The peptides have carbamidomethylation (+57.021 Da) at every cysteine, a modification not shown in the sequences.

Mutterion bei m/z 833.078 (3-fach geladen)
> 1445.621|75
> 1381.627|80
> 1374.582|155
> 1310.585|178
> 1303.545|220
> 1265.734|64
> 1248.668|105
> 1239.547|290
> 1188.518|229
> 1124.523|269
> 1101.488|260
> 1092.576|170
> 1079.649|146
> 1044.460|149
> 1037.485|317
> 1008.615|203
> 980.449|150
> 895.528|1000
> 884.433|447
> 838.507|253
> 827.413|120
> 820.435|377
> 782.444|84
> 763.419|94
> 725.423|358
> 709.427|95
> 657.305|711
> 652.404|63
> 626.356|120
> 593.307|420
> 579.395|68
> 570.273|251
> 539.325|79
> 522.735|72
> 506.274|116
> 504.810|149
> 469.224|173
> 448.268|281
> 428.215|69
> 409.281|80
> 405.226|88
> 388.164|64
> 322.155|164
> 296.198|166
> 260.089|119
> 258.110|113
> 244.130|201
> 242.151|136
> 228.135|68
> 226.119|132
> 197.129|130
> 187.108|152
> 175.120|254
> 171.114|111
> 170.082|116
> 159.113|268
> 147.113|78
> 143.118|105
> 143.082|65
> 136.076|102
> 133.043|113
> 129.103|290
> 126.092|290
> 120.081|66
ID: SVDKPVVIGLAADSGCGK(+86.00)STFM(+15.99)R
Estimated confidence: good
Chemical formula: C105H173N29O37S2
Calculated mass: 2496.1989 Da
Intensity explained: 55%
Specificity: one end was not made by the enzyme
Peak labels: 120.081 immonium F, 133.043 immonium C(cam), 143.082 internal-AA, 143.118 internal-IG-CO, 159.113 a2, 171.114 internal-IG, 175.120 y1, 187.108 b2, 197.129 internal-PV, 242.151 internal-GLA, 244.130 internal-DK, 258.110 internal-AAD, 260.089 internal-DSG, 296.198 internal-PVV, 322.155 y2, 405.226 y3-CH4SO, 409.281 internal-PVVI, 448.268 b9++, 469.224 y3, 504.810 b10++, 506.274 y4-CH4SO, 570.273 y4, 579.395 internal-PVVIGL, 593.307 y5-CH4SO, 626.356 b6, 657.305 y5, 725.423 b7, 838.507 b8, 895.528 b9, 1008.615 b10, 1079.649 b11

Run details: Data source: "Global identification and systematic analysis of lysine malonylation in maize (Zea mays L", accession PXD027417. Organism(s): Zea mays. Qualitative survey of lysine malonylation in maize young leaves. Leaf protein pooled from three plants was digested, fractionated and enriched with an anti-malonyllysine antibody, then analysed by LC-MS/MS to map malonylation sites; there is no comparison between conditions. Urea extraction of leaf protein, TCA precipitation, trypsin digestion, high-pH reversed-phase fractionation, anti-malonyllysine antibody enrichment; EASY-nLC 1000 nanoLC with Q Exactive Plus, data-dependent MS/MS. The sample: strain: Qingnong-11; material: young leaves; time: four-leaf stage; setting: greenhouse, 25 °C; extract: anti-malonyllysine antibody enrichment of tryptic peptides. enzyme=trypsin. Acquisition details: instrument Q Exactive Plus, fragmentation HCD.